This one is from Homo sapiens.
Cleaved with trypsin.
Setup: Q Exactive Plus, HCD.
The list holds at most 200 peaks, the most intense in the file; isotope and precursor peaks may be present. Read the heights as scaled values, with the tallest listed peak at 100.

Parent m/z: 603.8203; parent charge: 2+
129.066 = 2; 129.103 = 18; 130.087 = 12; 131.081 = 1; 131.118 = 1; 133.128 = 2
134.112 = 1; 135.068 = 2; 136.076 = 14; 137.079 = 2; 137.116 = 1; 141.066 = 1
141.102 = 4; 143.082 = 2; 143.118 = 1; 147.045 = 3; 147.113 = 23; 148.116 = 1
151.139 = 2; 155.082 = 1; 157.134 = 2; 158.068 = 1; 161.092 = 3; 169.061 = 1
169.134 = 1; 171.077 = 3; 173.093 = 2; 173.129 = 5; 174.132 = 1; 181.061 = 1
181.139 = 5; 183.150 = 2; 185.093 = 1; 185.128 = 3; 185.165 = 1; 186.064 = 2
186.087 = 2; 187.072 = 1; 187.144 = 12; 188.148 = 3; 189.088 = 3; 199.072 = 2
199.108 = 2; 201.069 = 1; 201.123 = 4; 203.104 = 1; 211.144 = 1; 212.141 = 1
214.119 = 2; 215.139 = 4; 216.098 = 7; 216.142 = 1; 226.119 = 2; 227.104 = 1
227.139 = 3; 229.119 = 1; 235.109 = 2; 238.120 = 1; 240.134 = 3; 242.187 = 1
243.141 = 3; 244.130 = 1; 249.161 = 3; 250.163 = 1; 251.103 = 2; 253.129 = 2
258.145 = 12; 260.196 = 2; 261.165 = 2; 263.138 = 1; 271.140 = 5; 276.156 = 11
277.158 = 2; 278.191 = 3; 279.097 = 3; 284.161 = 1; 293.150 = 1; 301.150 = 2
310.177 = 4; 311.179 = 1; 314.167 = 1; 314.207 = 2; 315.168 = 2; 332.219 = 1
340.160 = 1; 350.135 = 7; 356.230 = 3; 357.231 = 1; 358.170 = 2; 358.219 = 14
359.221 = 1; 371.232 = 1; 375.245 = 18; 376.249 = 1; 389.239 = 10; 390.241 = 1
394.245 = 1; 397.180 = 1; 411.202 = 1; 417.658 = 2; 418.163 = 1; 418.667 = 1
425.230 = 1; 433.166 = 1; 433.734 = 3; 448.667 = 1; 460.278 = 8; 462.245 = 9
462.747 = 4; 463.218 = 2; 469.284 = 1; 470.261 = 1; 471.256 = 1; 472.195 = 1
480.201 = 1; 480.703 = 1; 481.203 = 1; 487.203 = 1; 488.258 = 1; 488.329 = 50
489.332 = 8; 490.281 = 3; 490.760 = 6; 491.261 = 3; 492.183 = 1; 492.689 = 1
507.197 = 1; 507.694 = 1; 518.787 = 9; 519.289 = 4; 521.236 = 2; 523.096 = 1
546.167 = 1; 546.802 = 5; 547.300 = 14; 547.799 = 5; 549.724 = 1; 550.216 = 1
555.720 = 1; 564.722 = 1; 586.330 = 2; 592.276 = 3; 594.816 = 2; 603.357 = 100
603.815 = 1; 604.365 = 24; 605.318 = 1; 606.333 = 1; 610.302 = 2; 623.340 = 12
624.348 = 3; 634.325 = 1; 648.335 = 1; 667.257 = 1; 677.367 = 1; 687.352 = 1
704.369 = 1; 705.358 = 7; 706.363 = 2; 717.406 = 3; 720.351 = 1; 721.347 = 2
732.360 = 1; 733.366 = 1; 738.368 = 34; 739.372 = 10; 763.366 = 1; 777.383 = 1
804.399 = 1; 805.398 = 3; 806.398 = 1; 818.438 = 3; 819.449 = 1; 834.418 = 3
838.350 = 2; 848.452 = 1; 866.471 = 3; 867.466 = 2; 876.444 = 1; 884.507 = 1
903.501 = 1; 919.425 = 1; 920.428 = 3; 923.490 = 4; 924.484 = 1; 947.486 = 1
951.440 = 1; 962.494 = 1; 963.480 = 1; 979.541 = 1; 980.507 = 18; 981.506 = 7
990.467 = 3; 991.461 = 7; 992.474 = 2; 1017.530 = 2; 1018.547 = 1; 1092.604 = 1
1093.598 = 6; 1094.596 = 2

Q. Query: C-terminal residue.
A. Lysine [K].

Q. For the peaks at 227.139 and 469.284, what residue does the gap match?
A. The two peaks differ by 242.145; this matches lysine (K) with a diglycine remnant of ubiquitin, residue mass 242.138.

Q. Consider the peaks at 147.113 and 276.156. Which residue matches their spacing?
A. The two peaks differ by 129.043; this matches glutamate (E), residue mass 129.043.

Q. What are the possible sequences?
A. (+42.01)-ALK(+114.04)DYALEK [near certain]

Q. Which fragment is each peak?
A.
* 147.113 = y1
* 276.156 = y2
* 389.239 = y3
* 460.278 = y4
* 623.340 = y5
* 738.368 = y6
* 980.507 = y7
* 490.760 = y7^2
* 1093.598 = y8
* 547.300 = y8^2
* 227.139 = b2
* 469.284 = b3
* 129.103 = y1-H2O
* 130.087 = y1-NH3
* 258.145 = y2-H2O
* 371.232 = y3-H2O
* 720.351 = y6-H2O
* 721.347 = y6-NH3
* 962.494 = y7-H2O
* 963.480 = y7-NH3
* 594.816 = prec-H2O^2
* 350.135 = internal-DYA
* 463.218 = internal-DYAL
* 471.256 = internal-LK(+114.04)D
* 521.236 = internal-K(+114.04)DY
* 592.276 = internal-K(+114.04)DYA
* 634.325 = internal-LK(+114.04)DY
* 136.076 = imm Y
* 137.079 = imm Y 13C
* 148.116 = y1 13C
* 277.158 = y2 13C
* 390.241 = y3 13C
* 491.261 = y7^2 13C
* 547.799 = y8^2 13C
* 624.348 = y5 13C
* 739.372 = y6 13C
* 981.506 = y7 13C
* 1094.596 = y8 13C

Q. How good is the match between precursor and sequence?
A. Computed m/z 603.8219, giving -2.6 ppm error.

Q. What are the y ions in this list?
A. y1, y2, y3, y4, y5, y6, y7 and y8.

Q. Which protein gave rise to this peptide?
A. DNA replication licensing factor MCM7 (MCM7, P33993), residues 2 to 10.